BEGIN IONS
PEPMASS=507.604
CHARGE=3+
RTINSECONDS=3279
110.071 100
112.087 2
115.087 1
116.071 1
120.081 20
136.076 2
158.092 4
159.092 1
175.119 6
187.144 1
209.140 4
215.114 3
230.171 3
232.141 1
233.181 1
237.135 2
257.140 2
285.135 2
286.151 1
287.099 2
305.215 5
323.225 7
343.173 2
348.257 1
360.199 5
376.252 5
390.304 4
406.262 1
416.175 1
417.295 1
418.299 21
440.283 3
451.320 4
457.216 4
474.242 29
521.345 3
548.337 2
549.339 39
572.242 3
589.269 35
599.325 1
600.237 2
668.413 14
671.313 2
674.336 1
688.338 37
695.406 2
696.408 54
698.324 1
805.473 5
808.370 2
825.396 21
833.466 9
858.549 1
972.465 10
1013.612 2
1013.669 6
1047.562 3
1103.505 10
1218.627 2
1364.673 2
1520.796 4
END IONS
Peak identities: imm. H (110.07), imm. R-NH3 (112.09), imm. F (120.08), y1-NH3 (158.09), y1 (175.12), internal HV-CO (209.14), y2-NH3 (215.11), y2 (232.14), internal HV (237.14), internal FH-CO (257.14), internal FH (285.14), y3-NH3 (286.15), internal DNG (287.10), cleaved tag (305.22), y4-NH3 (343.17), y4 (360.20), a1 (390.30), internal MFH (416.18), b1 (418.30), y5-NH3 (457.22), y5 (474.24), a2 (521.35), b2 (549.34), y6-NH3 (572.24), y6 (589.27), a3 (668.41), y7-NH3 (671.31), y7 (688.34), b3 (696.41), a4 (805.47), y8-NH3 (808.37), y8 (825.40), b4 (833.47), y9 (972.47), b6 (1047.56), y10 (1103.51), b8 (1218.63), prec (1520.80)
First choice: [+304.2071]-LMFHVDNGAGR
Confidence: high
Molecular formula: C60[13C]7H106N18[15N]2O18S
Calculated monoisotopic mass: 1519.7890 Da
Matched intensity: 90%
Bond coverage: 10 of 10
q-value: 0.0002
Neutral mass: 1519.790 Da
Residues whose order the peaks leave open: none

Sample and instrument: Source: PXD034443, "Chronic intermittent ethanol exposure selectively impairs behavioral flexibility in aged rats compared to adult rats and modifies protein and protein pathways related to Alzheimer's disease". Source organism: Rattus norvegicus. Conditions of this sample: material: hippocampus; time: young adult (8 weeks old at start); tmt mix: ethanol gavage and water gavage rats; fraction: 12. Cleavage enzyme: trypsin. The instrument used was Q Exactive HF.